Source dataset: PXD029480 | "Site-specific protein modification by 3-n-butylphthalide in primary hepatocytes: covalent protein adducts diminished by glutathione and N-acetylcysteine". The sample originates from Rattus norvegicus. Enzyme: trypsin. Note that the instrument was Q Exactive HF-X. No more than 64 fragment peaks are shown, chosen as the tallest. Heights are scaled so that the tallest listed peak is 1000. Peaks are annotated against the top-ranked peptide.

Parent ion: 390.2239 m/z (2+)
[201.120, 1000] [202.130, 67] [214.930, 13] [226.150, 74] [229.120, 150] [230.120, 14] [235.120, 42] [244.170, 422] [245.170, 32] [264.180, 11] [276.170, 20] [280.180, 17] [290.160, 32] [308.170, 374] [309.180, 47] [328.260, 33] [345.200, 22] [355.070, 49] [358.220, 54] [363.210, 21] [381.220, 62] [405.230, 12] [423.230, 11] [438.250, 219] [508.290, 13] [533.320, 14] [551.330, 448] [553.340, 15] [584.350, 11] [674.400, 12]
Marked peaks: 244.170 [y2+ +PK], 381.220 [y3+ +H], 438.250 [y4+ +G], 551.330 [y5+ +L], 276.170 [y5++], 229.120 [b2+ +DL], 308.170 [b6-H2O++], 201.120 [a2+], 235.120 [int. HP], 405.230 [int. LGHP]
Best hit: DLLGHPK
Assignment confidence: 45%
Not ruled out: DILGHPK (confidence 45%)
I/L variants: identical fragment masses.
Measured neutral mass: 778.433 Da